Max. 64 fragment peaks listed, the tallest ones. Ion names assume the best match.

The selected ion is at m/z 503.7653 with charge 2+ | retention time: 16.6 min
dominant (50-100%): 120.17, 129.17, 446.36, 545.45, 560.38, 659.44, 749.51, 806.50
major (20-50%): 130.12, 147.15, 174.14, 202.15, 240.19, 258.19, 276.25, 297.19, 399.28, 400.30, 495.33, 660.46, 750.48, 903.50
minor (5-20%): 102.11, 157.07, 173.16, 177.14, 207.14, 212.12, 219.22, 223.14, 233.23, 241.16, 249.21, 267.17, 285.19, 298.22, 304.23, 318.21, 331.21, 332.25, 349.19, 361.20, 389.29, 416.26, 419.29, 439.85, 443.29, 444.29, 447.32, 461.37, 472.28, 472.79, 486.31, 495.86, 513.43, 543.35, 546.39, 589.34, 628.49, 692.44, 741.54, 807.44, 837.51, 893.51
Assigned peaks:
| m/z | ion |
|---|---|
| 102.11 | a1 |
| 120.17 | F immonium |
| 129.17 | y1-18 |
| 147.15 | y1 |
| 240.19 | b2-18 |
| 258.19 | b2 |
| 276.25 | y2 |
| 297.19 | b3-18 |
| 389.29 | y3 |
| 444.29 | b4-18 |
| 446.36 | y4 |
| 447.32 | y4 13C |
| 543.35 | b5-18 |
| 545.45 | y5 |
| 546.39 | y5 13C |
| 692.44 | y6 |
| 749.51 | y7 |
| 750.48 | y7 13C |
Suggested sequence: EQGFVGLEK 99%
Modifications: none
Molecular formula: C45H71N11O15
Calculated monoisotopic mass: 1005.5131 Da
Cleavages seen: 7 of 8
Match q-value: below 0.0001
Source protein: PilT protein domain protein (Nmar_1054, A9A4H2)
Taxon: Nitrosopumilus maritimus
Neutral mass: 1005.516 Da

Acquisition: Origin (species): Nitrosopumilus maritimus SCM1. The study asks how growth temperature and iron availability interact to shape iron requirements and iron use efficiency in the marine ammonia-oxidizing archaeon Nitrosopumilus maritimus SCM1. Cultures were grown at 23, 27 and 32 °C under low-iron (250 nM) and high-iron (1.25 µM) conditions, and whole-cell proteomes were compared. Mid-exponential cells; proteins extracted by modified bead-beating method, trypsin digested; LC-MS/MS on Dionex nanoLC coupled to Thermo Orbitrap Fusion. Experimental condition: strain: SCM1; material: whole cells; medium: trace metal clean medium with 1 mM ammonia. Digest: trypsin. Mass spectrometer: Orbitrap Fusion. The fragment scans are low resolution (about ±0.5 m/z).